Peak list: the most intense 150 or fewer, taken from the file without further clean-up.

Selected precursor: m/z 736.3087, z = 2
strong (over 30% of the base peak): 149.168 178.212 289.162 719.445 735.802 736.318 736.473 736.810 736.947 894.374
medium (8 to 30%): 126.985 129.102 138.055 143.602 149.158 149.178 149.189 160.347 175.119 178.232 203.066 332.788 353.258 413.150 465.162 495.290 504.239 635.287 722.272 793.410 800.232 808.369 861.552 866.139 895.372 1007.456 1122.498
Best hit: DSFDISC(+57.02)DKDNR - 99%
Elemental formula: C58H90N18O25S
Theoretical neutral mass: 1470.6045 Da
Precursor error: -1.1 ppm
Matched intensity: 25%
Bond coverage: 6 of 11
Precursor neutral mass: 1470.603 Da
Peak identities: 175.119 [y1], 203.066 [b2], 289.162 [y2], 465.162 [b4], 504.239 [y8 2+], 635.287 [y10 2+], 894.374 [y7], 895.372 [y7 isotope], 1007.456 [y8], 1122.498 [y9]

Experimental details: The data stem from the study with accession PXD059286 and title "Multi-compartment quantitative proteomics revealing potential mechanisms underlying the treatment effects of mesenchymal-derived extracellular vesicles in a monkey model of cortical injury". Sample: Macaca mulatta. Sample details: material: depleted plasma; health: cortical injury of primary motor cortex; time: 14 days after injury (before second infusion). Proteins were subjected to digestion with trypsin. Mass spectrometer Orbitrap Fusion Lumos, fragmentation HCD.